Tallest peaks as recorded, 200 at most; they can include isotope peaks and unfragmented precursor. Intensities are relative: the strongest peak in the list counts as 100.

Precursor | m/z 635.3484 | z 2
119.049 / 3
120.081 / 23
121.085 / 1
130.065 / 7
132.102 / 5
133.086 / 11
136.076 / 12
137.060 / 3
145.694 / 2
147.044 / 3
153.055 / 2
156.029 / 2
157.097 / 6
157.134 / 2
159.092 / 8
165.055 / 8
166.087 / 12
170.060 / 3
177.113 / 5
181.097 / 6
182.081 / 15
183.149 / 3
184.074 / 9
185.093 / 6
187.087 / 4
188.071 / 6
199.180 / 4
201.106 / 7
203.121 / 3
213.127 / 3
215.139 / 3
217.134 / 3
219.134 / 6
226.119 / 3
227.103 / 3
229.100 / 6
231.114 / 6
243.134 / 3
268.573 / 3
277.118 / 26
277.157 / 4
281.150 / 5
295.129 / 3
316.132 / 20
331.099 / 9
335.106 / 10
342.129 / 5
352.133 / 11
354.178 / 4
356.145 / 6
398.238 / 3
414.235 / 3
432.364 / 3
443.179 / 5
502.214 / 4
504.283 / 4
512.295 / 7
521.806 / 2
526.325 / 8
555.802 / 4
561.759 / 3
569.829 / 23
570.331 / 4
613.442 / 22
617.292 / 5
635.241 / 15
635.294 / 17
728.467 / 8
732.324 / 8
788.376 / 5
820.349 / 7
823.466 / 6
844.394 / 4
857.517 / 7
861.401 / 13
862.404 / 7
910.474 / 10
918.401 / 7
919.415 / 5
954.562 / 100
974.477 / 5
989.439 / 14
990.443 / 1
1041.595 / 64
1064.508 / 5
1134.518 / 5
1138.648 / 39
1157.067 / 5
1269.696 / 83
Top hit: MPSPEDLRLVL
Confidence in the match: 99%
PTMs: none
Calculated monoisotopic mass: 1268.6799 Da
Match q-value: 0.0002
Protein's organism: Homo sapiens
Observed mass: 1268.682 Da
Stretches of unproven order: L7-V10
Fragment annotation: 132.102: y1 | 201.106: a2 | 229.100: b2 | 316.132: b3 | 342.129: internal PED | 512.295: y9-H2O^2+ | 569.829: y10^2+ | 570.331: y10^2+ iso1 | 613.442: y5 | 728.467: y6 | 857.517: y7 | 954.562: y8 | 1041.595: y9 | 1138.648: y10 | 1269.696: precursor

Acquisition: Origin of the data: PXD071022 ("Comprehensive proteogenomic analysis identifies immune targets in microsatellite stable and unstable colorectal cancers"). Sample source (organism): Homo sapiens. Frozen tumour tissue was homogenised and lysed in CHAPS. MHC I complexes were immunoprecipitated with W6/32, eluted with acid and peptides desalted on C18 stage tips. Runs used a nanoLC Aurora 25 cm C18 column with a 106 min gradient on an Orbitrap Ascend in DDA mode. Recorded for this sample: material: primary tumor tissue (rectum); clinical group: rectum adenocarcinoma; extract: HLA class I peptides (W6/32 immunoprecipitation). The peptides went into the measurement without being digested by a protease. The mass spectrometer was Orbitrap Ascend.